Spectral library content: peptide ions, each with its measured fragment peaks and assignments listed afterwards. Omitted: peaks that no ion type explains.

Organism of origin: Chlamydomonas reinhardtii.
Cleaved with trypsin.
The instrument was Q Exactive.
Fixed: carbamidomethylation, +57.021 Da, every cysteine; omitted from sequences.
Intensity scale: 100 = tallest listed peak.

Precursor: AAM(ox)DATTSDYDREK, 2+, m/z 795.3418
432.255 11 y3
710.346 8 y5
715.295 10 y12-H2O++
724.306 11 y12++
786.341 10 precursor-H2O++
807.369 5 y6-H2O
825.374 8 y6
912.403 17 y7
1013.458 3 y8
1114.498 6 y9
1300.561 4 y11
1589.672 100 precursor
Probability: 99%

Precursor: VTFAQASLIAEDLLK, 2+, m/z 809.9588
419.233 12 b4
448.221 12 int TFAQ
488.302 17 y4
529.284 14 b5-H2O
547.290 13 b5
591.846 19 y11-H2O++
592.336 18 y11-NH3++
617.346 67 y5
618.323 56 b6
677.360 11 a7
688.390 69 y6
701.381 22 y13-NH3++
705.348 22 b7
800.432 49 b8-H2O
801.474 58 y7
914.548 26 y8
1001.589 100 y9
1002.566 12 b10
1072.624 39 y10
1073.620 50 y10 isotope
1200.682 36 y11
1271.721 46 y12
Probability: 99%